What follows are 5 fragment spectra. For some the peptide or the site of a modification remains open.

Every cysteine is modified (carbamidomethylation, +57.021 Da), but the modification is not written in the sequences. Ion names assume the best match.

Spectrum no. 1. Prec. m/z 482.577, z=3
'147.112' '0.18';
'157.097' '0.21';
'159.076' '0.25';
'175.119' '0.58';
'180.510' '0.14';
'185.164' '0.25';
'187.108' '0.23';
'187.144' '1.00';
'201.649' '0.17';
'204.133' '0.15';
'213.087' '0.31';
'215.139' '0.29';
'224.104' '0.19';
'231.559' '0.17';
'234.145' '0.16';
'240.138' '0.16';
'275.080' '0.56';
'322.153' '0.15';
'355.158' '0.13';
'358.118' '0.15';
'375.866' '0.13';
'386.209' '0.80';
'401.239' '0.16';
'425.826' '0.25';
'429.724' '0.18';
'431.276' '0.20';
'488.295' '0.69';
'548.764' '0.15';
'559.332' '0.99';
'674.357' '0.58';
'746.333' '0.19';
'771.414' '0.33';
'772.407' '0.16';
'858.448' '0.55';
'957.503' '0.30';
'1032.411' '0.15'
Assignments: 175.12 y(1); 187.11 int. VS; 187.14 int. TI-CO; 213.09 int. PD; 215.14 int. TI; 275.08 b(2); 358.12 b(3)-H2O; 386.21 y(8)++; 401.24 int. TIVS; 429.72 y(9)++; 431.28 y(4); 488.30 y(5); 559.33 y(6); 674.36 y(7); 771.41 y(8); 858.45 y(9); 957.50 y(10)
Sequence: NCTIVSPDAGGAKR, probability 0.99

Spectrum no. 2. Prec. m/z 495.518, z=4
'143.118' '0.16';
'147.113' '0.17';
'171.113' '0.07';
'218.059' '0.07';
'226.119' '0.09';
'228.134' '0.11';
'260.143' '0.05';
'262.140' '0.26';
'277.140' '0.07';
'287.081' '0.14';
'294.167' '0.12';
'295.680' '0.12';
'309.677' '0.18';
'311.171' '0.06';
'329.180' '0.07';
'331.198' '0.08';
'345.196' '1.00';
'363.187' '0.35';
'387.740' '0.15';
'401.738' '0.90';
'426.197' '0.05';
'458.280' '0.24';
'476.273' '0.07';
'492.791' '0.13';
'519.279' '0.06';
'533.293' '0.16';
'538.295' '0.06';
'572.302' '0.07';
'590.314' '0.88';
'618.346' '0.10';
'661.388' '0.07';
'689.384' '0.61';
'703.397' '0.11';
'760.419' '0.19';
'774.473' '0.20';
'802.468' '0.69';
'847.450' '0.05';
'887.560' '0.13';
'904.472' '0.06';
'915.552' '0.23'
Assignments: 143.12 int. VA-CO; 147.11 y(1); 171.11 int. VA; 218.06 int. CG; 226.12 int. PQ; 228.13 int. QV; 260.14 b(4)++; 262.14 y(2); 277.14 b(2)-NH3; 294.17 b(2); 309.68 b(5)++; 329.18 int. GGLT; 345.20 b(6)++; 363.19 y(3); 401.74 b(7)++; 458.28 b(8)++; 476.27 y(4); 519.28 b(4); 533.29 y(5); 538.30 b(9)++; 572.30 y(6)-H2O; 590.31 y(6); 618.35 b(5); 661.39 a(6); 689.38 b(6); 703.40 y(7); 760.42 y(8); 774.47 a(7); 802.47 b(7); 847.45 y(9); 887.56 a(8); 904.47 y(10); 915.55 b(8)
Sequence: HRPQVAIICGSGLGGLTDK, probability 0.99

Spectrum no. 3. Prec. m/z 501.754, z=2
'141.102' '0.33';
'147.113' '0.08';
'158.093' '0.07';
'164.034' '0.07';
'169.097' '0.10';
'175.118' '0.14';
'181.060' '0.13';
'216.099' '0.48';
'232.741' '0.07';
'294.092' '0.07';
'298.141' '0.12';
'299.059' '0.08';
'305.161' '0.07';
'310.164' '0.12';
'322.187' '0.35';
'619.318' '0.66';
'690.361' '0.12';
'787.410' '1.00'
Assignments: 141.10 int. PA-CO; 158.09 y(1)-NH3; 169.10 int. PA; 175.12 y(1); 216.10 b(2); 298.14 int. PAE; 305.16 y(2)-NH3; 310.16 y(5)++; 322.19 y(2); 619.32 y(5); 690.36 y(6); 787.41 y(7)
Sequence: SQPAPAEFR, probability 0.99

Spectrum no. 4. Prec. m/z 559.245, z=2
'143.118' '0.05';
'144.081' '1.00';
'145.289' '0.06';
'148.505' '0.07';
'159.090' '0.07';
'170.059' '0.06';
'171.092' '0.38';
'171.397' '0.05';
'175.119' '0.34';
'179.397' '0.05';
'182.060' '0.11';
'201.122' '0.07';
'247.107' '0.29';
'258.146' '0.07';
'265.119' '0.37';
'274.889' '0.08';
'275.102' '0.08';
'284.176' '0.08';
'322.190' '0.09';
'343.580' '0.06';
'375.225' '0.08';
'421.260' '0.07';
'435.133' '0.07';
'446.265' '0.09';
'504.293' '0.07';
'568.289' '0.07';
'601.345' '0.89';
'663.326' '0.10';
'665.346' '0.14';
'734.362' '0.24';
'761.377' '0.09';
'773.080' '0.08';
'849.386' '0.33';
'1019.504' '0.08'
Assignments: 175.12 y(1); 265.12 a(2); 275.10 b(2)-H2O; 322.19 y(2); 421.26 y(3); 435.13 b(3)-H2O; 504.29 y(4)-CH4SO; 568.29 y(4); 601.35 y(5)-CH4SO; 665.35 y(5); 761.38 y(6)-CH4SO
Sequence: EYCPM[Oxidation]VFR, probability 0.99

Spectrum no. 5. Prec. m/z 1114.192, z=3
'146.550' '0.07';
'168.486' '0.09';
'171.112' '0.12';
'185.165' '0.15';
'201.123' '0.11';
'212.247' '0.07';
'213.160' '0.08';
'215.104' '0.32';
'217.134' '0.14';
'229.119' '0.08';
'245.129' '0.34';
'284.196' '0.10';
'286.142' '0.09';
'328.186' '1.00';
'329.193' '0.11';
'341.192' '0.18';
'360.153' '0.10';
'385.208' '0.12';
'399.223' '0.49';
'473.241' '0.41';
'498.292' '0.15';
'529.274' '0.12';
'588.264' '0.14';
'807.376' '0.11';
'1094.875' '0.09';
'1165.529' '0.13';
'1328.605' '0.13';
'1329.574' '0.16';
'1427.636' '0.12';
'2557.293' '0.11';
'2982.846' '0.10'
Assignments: 215.10 b(2); 284.20 int. IVA; 328.19 b(3); 341.19 y(3); 360.15 int. DPF; 399.22 int. DIVA; 473.24 int. DPFI; 498.29 b(5); 529.27 y(5); 807.38 y(7); 1165.53 y(10)-CH4SO
Sequence: VDIVAINDPFIDLNYM[Oxidation]VYM[Oxidation]FQYDSTHGK, probability 0.60 or something unlisted, probability 0.40

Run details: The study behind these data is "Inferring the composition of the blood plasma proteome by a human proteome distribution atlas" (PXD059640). The material is from Homo sapiens. Enzyme used for proteolysis: trypsin. Run on Q Exactive, fragmented with HCD.